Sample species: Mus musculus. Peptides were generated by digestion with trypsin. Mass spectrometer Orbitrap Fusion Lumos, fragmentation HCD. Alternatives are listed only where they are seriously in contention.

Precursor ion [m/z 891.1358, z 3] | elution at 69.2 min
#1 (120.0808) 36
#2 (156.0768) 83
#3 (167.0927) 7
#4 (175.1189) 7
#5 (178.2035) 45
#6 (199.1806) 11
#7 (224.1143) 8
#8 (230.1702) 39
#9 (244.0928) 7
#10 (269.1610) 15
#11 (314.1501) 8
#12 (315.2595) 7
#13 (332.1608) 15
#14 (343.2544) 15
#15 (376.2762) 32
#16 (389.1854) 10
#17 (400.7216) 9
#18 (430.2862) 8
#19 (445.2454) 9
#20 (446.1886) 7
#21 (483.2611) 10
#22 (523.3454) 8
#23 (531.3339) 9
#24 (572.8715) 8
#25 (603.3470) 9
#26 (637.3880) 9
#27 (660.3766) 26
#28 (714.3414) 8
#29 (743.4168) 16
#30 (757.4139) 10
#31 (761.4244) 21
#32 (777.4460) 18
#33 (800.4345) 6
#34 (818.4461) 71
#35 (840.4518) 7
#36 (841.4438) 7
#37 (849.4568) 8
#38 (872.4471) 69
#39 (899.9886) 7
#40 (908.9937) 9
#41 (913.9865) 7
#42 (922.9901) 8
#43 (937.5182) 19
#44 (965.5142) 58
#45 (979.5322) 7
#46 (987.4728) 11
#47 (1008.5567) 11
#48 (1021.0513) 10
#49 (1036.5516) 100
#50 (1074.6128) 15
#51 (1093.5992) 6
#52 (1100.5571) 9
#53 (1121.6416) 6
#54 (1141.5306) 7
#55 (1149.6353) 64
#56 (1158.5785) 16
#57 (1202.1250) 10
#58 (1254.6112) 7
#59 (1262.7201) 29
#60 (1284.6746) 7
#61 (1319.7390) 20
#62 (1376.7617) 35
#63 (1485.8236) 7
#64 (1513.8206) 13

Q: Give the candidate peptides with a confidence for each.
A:
#1 [+229.1629]-LSTETGFALLGGHPSFLTTQDIH | almost certain

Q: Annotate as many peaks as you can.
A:
120.0808  imm(F)
156.0768  y1
230.1702  whole tag
244.0928  int(QD)
269.1610  y2
314.1501  int(PSF-H2O)
315.2595  a1
332.1608  int(PSF)
343.2544  b1
430.2862  b2
445.2454  int(PSFL)
446.1886  int(TTQD)
531.3339  b3
660.3766  b4
714.3414  y6
743.4168  b5-H2O
757.4139  b13++
761.4244  b5
800.4345  b6-H2O
818.4461  b6
840.4518  b15-H2O++
849.4568  b15++
913.9865  b16-H2O++
922.9901  b16++
937.5182  a7
965.5142  b7
979.5322  b17++
1008.5567  a8
1021.0513  b18-H2O++
1036.5516  b8
1121.6416  a9
1149.6353  b9
1158.5785  y10
1202.1250  b21++
1262.7201  b10
1319.7390  b11
1376.7617  b12
1485.8236  a13
1513.8206  b13

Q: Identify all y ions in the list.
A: y1, y2, y6 and y10.

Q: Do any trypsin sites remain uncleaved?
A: Zero.

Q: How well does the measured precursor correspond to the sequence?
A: That is an error of 0.0 ppm, since the calculated m/z is 891.1358.

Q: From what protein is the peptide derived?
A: Ornithine transcarbamylase, mitochondrial (Otc, P11725), residues 95 to 117.